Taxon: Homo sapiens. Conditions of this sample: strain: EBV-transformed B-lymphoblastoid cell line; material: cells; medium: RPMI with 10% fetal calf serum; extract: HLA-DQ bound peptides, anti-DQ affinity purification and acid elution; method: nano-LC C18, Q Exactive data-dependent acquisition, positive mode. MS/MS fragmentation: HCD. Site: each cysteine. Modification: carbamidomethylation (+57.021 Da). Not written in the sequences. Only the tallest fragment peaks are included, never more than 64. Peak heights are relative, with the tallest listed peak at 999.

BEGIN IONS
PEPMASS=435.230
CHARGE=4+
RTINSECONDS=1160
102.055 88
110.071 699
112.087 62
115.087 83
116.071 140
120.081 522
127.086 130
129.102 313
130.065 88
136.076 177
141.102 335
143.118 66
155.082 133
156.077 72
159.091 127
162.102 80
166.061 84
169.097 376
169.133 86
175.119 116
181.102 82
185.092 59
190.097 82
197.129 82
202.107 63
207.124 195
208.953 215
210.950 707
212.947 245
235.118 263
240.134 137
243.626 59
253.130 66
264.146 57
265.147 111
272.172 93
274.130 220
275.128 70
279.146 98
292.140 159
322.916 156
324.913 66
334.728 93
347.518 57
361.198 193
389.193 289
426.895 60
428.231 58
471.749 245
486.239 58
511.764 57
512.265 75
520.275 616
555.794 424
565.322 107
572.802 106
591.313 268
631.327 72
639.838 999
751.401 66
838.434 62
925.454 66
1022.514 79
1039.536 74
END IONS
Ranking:
#1 APGPHPAAPSSWGPRPR	firm
PTMs: none
Share of listed intensity explained: 58%
Protein: Lymphocyte activation gene 3 protein (LAG3, P18627)
Protein positions: 81-97
Protein's organism: Homo sapiens
Explained peaks:
y1	175.12
y2	272.17
y7^2	428.23
y8^2	471.75
y9	1039.54
y9^2	520.28
y10^2	555.79
y11^2	591.31
y12^2	639.84
y12^3	426.90
b2	169.10
b6^2	279.15
y5-NH3	565.32
y6-NH3	751.40
y7-NH3	838.43
y9-NH3	1022.51
y9-NH3^2	511.76
y12-NH3^2	631.33
a2	141.10
int. PG-CO	127.09
int. PG	155.08
int. PS	185.09
int. PH-CO	207.12
int. PH	235.12
int. PAA	240.13
int. GPH	292.14
int. PGPH	389.19
immonium H	110.07
immonium R-NH3	112.09
immonium W	159.09